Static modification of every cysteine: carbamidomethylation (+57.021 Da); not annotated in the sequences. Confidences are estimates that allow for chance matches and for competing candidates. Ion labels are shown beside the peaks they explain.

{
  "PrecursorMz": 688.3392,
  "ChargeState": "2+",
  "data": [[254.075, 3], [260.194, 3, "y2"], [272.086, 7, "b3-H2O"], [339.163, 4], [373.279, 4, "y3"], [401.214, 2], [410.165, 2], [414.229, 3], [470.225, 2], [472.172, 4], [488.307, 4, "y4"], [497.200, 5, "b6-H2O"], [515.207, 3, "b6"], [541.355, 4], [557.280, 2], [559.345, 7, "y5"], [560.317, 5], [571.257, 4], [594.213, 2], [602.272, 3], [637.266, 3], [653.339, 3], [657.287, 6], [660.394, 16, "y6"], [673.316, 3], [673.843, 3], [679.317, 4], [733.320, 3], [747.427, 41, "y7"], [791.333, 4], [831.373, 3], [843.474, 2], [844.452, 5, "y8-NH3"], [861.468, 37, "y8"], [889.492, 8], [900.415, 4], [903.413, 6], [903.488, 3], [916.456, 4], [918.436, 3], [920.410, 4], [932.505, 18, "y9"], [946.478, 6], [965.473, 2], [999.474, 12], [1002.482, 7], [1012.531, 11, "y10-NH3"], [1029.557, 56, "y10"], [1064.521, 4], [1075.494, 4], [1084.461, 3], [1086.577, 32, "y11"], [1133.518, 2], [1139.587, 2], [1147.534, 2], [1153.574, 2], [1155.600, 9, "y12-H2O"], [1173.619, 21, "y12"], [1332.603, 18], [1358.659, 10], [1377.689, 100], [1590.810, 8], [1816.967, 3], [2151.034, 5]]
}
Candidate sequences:
1. DSSGPANSTADLLK: 99%
PTMs: none
Chemical formula: C56H94N16O24
Calculated monoisotopic mass: 1374.6627 Da
Matched intensity: 48%
Backbone bonds with an ion: 11 of 13
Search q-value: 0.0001
Protein match: Tensin-1 (TNS1, Q9HBL0)
Protein positions: 1685-1698
Order taken from the database: D1-S2, L13-K14

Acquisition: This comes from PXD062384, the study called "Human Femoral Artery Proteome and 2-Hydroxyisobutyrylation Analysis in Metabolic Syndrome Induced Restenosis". Taxon: Homo sapiens. Enzymatic digestion was performed using trypsin. These spectra were measured on timsTOF Pro. Note that fragments of known charge are reported as if singly charged.